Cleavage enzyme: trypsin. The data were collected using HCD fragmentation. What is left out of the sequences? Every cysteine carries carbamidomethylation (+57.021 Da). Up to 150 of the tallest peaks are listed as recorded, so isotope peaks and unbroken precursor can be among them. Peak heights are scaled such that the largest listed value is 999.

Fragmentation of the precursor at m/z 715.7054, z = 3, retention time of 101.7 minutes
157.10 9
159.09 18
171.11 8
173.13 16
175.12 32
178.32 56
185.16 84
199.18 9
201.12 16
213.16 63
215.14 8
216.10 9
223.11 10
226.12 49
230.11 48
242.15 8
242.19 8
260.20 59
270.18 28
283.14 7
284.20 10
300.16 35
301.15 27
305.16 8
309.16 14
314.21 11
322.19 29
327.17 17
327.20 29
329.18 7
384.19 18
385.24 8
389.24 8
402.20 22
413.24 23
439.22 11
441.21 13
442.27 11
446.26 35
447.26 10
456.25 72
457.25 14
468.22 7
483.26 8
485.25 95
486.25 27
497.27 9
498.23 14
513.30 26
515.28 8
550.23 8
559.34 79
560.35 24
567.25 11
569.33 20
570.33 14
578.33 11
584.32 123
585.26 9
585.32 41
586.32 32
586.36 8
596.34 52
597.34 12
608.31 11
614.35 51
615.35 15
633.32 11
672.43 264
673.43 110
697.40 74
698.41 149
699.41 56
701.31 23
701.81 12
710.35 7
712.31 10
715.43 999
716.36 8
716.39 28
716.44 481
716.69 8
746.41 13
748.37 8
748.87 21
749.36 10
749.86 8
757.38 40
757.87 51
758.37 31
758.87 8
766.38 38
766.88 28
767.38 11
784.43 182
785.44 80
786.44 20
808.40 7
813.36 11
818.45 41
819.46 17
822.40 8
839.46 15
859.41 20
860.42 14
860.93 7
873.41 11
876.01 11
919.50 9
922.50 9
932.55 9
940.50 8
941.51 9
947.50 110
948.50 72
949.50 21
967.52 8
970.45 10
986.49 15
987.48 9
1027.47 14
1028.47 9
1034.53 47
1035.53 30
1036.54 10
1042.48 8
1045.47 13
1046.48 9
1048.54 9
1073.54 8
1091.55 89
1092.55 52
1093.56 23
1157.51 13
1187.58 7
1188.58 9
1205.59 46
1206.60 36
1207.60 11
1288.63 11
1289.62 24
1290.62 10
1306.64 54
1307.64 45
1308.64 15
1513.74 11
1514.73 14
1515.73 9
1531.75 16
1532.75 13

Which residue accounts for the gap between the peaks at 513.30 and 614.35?
Gap of 101.05 observed, consistent with residue mass 101.05 for threonine (T).

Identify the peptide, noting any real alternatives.
LVTQATPQTNGSYSLVYFR
Match confidence: 99%
Not ruled out: n/a

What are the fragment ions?
173.13  internal-VT-CO
175.12  y1
185.16  a2
201.12  internal-VT
213.16  b2
216.10  internal-TN
226.12  internal-PQ
230.11  internal-TQ
283.14  internal-TQA-H2O
301.15  internal-TQA
305.16  y2-NH3
309.16  internal-TPQ-H2O
314.21  b3
322.19  y2
327.17  internal-TPQ
329.18  internal-VTQ
402.20  internal-TQAT
441.21  internal-PQTN
442.27  b4
468.22  y3-NH3
485.25  y3
486.25  y3 iso1
498.23  internal-PQTNG
513.30  b5
584.32  y4
585.26  internal-PQTNGS
585.32  y4 iso1
586.32  y4 iso2
586.36  a6
596.34  b6-H2O
597.34  b6-H2O iso1
614.35  b6
615.35  b6 iso1
697.40  y5
757.38  y13-H2O++
757.87  y13-NH3++
758.37  y13-NH3++ iso1
758.87  y13-NH3++ iso2
766.38  y13++
766.88  y13++ iso1
767.38  y13++ iso2
784.43  y6
785.44  y6 iso1
786.44  y6 iso2
808.40  y14-NH3++
839.46  b8
922.50  b9-H2O
947.50  y7
948.50  y7 iso1
949.50  y7 iso2
1034.53  y8
1035.53  y8 iso1
1036.54  y8 iso2
1073.54  y9-H2O
1091.55  y9
1092.55  y9 iso1
1093.56  y9 iso2
1187.58  y10-H2O
1188.58  y10-NH3
1205.59  y10
1206.60  y10 iso1
1207.60  y10 iso2
1288.63  y11-H2O
1289.62  y11-NH3
1290.62  y11-NH3 iso1
1306.64  y11
1307.64  y11 iso1
1308.64  y11 iso2
1513.74  y13-H2O
1514.73  y13-NH3
1515.73  y13-NH3 iso1
1531.75  y13
1532.75  y13 iso1

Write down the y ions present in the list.
y1, y2, y3, y4, y5, y6, y7, y8, y9, y10, y11 and y13.

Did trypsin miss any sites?
Missed cleavages: none.

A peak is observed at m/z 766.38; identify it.
The signal at m/z 766.38 corresponds to y13++, namely the last 13 residues (PQTNGSYSLVYFR), charge 2+.

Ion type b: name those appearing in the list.
b2, b3, b4, b5, b6 and b8.